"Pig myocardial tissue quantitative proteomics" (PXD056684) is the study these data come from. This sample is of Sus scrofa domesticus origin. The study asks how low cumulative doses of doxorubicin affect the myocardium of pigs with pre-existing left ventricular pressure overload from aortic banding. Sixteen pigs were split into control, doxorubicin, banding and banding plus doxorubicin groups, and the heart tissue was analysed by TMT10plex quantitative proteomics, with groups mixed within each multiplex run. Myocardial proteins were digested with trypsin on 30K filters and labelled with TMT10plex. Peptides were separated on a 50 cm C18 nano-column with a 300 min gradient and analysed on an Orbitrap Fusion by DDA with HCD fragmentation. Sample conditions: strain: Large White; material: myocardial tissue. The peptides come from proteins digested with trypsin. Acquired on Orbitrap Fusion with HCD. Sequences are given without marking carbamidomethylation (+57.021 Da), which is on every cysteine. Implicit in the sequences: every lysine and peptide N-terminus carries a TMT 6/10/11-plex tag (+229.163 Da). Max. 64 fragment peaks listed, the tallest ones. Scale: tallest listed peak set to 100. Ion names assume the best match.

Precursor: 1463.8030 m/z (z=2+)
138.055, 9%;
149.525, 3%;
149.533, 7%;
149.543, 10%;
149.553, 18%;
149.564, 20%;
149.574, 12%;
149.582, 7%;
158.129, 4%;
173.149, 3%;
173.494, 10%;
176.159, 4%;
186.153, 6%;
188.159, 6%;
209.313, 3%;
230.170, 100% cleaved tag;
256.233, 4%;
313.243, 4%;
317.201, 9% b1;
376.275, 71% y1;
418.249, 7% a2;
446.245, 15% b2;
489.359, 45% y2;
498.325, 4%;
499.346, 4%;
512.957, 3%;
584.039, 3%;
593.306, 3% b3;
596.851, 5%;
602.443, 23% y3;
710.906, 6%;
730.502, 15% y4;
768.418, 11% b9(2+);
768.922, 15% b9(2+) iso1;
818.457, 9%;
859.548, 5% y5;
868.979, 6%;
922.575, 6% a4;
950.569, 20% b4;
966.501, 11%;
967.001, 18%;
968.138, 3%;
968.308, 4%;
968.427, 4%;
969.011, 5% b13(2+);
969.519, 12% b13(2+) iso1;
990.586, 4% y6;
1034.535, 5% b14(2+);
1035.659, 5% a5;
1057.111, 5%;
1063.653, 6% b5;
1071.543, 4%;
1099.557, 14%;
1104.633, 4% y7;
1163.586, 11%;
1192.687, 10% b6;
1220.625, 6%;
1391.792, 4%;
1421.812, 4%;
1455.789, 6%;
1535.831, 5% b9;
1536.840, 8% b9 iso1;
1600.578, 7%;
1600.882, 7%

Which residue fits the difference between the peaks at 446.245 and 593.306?
A residue mass of 147.068, that of phenylalanine (F), matches the observed gap of 147.061.

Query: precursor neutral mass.
Applying (m/z − 1.00728) × 2 yields 2925.591 Da.

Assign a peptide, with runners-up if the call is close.
SEFKLELDDVTSNMEQIIK 99%

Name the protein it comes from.
Myosin-7 (MYH7, P79293), residues 1222 to 1240; the same sequence is also encoded elsewhere (other genes: 17).

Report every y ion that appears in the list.
y1, y2, y3, y4, y5, y6 and y7.

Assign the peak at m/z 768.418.
The peak at m/z 768.418 is b9(2+): the first 9 residues (SEFKLELDD), charge 2+.